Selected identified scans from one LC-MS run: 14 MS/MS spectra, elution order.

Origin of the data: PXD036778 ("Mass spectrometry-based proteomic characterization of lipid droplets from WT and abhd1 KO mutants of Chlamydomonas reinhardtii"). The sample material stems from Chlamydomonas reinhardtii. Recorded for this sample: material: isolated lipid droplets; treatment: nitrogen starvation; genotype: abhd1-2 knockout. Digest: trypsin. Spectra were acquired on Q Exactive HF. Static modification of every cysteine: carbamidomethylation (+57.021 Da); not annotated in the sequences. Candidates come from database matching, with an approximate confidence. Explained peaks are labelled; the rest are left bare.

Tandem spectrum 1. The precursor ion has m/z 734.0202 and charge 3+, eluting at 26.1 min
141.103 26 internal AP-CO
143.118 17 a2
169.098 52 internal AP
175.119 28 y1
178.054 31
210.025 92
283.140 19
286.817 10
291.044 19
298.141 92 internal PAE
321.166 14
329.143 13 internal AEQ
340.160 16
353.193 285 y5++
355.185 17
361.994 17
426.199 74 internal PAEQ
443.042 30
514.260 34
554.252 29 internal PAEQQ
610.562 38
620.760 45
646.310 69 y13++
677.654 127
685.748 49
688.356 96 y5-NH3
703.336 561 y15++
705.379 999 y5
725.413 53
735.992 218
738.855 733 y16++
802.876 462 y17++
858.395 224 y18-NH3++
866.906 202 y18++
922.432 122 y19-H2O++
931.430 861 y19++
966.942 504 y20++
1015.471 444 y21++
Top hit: VAPAEQQAGGSGAGAGADPNYRR, probable, 90%
Precursor error: -1.3 ppm

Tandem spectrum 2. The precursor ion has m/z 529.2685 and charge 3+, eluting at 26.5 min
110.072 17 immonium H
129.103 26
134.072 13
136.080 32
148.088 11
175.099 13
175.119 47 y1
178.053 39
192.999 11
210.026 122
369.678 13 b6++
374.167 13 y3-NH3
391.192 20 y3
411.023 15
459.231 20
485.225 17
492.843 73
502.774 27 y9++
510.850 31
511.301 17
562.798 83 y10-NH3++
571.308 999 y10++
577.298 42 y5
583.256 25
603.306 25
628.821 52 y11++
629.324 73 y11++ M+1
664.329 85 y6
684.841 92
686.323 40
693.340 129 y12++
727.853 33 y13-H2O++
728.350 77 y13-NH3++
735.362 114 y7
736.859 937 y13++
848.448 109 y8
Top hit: LSEDHRIASSVSER, secure, 99%
Precursor error: -1.2 ppm

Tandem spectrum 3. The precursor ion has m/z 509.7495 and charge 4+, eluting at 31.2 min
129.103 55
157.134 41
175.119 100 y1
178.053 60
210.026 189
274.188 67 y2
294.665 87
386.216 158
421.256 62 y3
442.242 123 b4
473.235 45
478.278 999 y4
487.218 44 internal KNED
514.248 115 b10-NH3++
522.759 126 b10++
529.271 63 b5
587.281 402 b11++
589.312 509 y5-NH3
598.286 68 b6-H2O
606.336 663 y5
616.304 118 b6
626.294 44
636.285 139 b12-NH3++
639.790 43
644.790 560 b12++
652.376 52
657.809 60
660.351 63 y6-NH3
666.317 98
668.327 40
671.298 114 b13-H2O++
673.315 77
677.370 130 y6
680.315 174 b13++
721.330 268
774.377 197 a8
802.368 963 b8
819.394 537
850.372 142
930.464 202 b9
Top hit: LRGDSSGEKNEDAAQGFVR, secure, 99%
Precursor error: -1.5 ppm

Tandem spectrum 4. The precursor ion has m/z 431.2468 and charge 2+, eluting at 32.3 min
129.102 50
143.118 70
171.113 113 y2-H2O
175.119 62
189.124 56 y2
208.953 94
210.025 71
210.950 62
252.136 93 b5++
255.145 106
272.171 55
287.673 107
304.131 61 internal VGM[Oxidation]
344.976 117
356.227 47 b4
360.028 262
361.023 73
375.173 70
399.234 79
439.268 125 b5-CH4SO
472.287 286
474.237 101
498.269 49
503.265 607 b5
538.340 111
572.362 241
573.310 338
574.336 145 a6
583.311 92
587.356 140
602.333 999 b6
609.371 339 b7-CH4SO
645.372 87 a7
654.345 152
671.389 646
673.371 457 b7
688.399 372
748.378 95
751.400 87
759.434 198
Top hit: KAVGM[Oxidation]VAIG, secure, 98%
Precursor error: +0.1 ppm

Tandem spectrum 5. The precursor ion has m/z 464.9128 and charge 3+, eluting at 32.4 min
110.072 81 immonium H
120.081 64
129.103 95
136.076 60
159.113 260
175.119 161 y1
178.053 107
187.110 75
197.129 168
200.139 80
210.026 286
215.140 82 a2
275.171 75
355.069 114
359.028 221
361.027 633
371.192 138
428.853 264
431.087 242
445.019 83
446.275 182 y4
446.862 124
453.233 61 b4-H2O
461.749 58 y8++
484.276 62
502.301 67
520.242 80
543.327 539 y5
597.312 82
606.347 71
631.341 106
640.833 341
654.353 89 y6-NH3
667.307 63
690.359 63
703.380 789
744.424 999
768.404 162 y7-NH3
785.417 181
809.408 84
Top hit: ELEVHNQPGTLR, probable, 90%
Precursor error: +0.6 ppm

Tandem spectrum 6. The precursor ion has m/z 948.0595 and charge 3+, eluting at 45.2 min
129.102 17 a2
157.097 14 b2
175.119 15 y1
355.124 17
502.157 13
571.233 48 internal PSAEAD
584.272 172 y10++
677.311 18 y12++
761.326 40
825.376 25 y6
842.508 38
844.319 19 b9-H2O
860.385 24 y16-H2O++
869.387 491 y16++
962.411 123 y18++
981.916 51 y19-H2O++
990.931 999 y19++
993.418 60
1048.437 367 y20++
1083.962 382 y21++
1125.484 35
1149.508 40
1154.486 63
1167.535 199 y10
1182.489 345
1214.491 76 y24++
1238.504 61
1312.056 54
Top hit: GVEEGGM[Oxidation]ADGGEPSAEADGVGESEYRDR, probable, 90%
Precursor error: -2.3 ppm

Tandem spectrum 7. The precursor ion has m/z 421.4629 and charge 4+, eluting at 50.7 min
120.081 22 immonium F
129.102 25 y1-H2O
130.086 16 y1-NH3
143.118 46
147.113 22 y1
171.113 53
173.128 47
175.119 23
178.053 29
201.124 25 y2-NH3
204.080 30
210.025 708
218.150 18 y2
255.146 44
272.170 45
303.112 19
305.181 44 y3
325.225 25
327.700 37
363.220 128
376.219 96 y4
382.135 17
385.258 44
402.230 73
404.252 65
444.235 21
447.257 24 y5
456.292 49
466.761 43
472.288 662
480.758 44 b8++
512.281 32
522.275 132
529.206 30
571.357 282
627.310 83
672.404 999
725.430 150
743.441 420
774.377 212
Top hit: RFDKLWGGM[Oxidation]EAASAK, probable, 90%
Precursor error: -1.3 ppm

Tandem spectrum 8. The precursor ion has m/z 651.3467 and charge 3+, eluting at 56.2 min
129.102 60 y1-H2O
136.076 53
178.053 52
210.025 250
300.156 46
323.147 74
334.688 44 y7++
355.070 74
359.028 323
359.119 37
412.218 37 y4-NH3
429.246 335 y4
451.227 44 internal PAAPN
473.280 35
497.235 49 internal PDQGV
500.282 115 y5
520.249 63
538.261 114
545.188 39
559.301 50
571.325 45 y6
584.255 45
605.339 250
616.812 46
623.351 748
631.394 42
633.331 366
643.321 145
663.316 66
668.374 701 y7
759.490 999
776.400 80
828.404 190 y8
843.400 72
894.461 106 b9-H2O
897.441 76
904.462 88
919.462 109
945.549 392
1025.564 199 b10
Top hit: VKPDQGVSTLVCPAAPNAK, probable, 90%
Precursor error: -0.7 ppm

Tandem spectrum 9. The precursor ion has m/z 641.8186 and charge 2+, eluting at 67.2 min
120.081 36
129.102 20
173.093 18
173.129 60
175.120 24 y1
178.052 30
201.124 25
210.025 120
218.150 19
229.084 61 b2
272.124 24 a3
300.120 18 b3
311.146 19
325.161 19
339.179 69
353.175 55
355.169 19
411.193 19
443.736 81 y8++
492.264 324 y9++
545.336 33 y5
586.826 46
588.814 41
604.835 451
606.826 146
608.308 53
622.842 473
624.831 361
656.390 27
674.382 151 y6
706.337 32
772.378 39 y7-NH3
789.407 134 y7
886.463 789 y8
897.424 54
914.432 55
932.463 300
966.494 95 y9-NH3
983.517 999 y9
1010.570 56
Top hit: [Acetyl]-ADAPPDELAVSR, secure, 99%
Precursor error: +2.0 ppm

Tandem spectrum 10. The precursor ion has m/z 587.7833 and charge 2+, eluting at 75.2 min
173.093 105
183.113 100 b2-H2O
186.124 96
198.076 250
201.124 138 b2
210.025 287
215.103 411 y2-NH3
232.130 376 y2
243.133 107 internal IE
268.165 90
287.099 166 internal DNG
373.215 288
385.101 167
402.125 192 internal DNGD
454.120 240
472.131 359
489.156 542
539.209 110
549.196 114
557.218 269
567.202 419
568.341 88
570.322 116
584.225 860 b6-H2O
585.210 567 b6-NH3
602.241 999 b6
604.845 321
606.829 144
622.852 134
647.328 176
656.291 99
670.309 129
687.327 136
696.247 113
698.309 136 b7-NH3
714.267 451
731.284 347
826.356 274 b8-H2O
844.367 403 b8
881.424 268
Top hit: ISDNGDIEVNV, probable, 90%
Precursor error: +0.6 ppm

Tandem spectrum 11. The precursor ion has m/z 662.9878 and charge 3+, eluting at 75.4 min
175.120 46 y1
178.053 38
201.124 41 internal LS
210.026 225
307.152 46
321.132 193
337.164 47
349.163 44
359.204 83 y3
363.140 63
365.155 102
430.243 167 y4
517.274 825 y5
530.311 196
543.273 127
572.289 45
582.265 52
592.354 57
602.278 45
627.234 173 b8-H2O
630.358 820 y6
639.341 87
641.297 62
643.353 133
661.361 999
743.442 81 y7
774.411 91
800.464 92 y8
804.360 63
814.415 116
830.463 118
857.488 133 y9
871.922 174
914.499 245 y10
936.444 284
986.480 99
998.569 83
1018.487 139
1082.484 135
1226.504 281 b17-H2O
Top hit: GGTGADDALGGGGSGGGLLSASPR, probable, 90%
Precursor error: +0.7 ppm

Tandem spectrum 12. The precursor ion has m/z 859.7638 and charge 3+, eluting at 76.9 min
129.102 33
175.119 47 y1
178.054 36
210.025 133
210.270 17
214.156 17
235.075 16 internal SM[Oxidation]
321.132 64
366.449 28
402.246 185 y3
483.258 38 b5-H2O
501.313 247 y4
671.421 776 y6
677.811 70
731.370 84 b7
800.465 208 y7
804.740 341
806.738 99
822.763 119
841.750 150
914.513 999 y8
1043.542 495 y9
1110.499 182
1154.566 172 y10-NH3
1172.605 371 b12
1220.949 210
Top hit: LKDGSTELGTVASM[Oxidation]QENEGIVQVR, probable, 90%
Precursor error: -2.2 ppm

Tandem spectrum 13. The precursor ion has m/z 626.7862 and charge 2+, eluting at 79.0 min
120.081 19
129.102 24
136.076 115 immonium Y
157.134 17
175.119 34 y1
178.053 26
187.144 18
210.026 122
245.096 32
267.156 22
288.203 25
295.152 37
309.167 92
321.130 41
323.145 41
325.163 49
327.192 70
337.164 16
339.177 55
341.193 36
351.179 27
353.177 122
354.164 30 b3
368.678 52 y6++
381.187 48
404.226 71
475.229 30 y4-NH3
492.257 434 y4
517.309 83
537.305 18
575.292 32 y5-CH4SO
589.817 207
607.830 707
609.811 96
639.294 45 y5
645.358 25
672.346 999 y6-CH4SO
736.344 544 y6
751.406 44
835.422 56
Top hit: [Gln->pyro-Glu]-QELYPM[Oxidation]PYGR, secure, 99%
Precursor error: -1.2 ppm

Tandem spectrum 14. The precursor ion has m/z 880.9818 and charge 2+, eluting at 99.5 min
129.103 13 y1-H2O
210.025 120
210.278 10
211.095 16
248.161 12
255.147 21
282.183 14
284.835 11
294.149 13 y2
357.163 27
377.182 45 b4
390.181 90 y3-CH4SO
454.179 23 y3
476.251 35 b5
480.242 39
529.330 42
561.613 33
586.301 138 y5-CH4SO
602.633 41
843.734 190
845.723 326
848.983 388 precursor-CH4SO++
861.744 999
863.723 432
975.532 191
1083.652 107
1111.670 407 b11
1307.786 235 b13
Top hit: TGAFVLGRPVLPVCM[Oxidation]K, probable, 90%
Precursor error: +0.8 ppm